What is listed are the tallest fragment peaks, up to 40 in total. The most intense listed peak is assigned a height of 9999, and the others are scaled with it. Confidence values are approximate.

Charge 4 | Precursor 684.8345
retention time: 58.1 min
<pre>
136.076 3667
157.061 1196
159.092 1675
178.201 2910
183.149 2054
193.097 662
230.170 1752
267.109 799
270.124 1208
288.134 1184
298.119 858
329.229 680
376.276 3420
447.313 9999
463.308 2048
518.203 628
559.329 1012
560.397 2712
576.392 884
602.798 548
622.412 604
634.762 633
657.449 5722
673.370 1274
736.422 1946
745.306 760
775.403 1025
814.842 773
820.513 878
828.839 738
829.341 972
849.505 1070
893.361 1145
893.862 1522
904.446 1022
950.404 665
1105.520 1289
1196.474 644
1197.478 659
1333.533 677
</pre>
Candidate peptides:
* EWGYASHNGPDHWHELYPIAK(tmt), 0.90
Modified residues: a TMT 6/10/11-plex tag on K21
Elemental formula: C125[13C]4H175N32[15N]O34
Precursor error: +0.2 ppm
Share of listed intensity explained: 63%
Backbone bonds with an ion: 5 of 20
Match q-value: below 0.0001
From protein: Carbonic anhydrase 3 (Ca3, P16015)
Location: 4-24
Precursor neutral mass: 2735.309 Da
Stretches of unproven order: E1-L16
Ion assignments: [(136.076, "imm Y"), (159.092, "imm W"), (230.170, "whole tag"), (267.109, "int. HE"), (288.134, "a2+"), (298.119, "b2-H2O+"), (329.229, "y4++"), (376.276, "y1+"), (447.313, "y2+"), (518.203, "b4-H2O+"), (560.397, "y3+"), (657.449, "y4+"), (820.513, "y5+"), (828.839, "b14-H2O++"), (829.341, "b14-H2O++ M+1"), (893.361, "b15-H2O++"), (893.862, "b15-NH3++"), (1196.474, "b11-H2O+"), (1197.478, "b11-H2O+ M+1"), (1333.533, "b12-H2O+")]

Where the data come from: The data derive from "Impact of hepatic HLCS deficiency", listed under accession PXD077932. Sampled organism(s): Mus musculus. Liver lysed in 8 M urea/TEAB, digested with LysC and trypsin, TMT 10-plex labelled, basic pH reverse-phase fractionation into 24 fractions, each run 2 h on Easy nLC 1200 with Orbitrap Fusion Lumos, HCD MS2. The sample: run type: fraction series; material: liver; genotype: Hlcs floxed; time: 24 h fasted; tmt mix: eGFP-injected control and iCre-injected Hlcs liver knockout; fraction: 14. The protease used was trypsin. Setup: Orbitrap Fusion Lumos, HCD.